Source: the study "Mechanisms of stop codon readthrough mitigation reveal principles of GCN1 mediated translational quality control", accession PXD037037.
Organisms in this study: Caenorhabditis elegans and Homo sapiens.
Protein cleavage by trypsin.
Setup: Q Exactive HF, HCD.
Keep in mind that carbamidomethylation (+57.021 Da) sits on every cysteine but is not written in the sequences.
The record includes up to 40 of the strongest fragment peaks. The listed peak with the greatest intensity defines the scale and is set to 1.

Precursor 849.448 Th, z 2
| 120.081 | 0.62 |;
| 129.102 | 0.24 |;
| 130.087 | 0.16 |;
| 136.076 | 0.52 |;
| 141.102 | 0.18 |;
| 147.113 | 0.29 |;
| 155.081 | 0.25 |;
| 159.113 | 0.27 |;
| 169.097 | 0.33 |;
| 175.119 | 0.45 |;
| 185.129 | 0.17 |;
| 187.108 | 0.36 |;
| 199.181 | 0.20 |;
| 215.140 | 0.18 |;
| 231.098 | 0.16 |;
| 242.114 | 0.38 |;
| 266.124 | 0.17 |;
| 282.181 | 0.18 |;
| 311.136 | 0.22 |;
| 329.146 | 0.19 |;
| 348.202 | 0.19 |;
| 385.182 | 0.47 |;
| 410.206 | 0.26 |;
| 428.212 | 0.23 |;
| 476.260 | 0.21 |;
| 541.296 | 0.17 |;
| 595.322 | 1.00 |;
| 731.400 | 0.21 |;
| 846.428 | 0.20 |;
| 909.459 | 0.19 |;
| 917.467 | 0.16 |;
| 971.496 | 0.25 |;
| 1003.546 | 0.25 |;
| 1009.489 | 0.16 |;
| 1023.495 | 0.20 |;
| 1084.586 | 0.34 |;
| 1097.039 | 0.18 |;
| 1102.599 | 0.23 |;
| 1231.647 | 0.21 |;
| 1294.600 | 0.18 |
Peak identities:
y(3) +HQT: 385.182
y(5) +PI: 595.322
y(8) +YNV: 971.496
y(9) +L: 1084.586
b(2) +VS: 187.108
b(5) +PGS: 428.212
y(2)-NH3: 231.098
b(2)-H2O: 169.097
b(5)-H2O: 410.206
a(2): 159.113
internal SPG: 242.114
internal SPGS: 329.146
internal PIH: 348.202
internal PIHQ: 476.260
internal PGSSVL: 541.296
imm. Y: 136.076
Best match: VSPGSSVLYNVPIHQT
Reliability: probable
PTMs: none
Chemical formula: C76H120N20O24
Matched intensity: 49%
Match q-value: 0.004
Termini: one end was not made by the enzyme
Residues whose order the peaks leave open: V1-S2, P3-S5, S6-V7, Y9-V11, P12-I13, H14-T16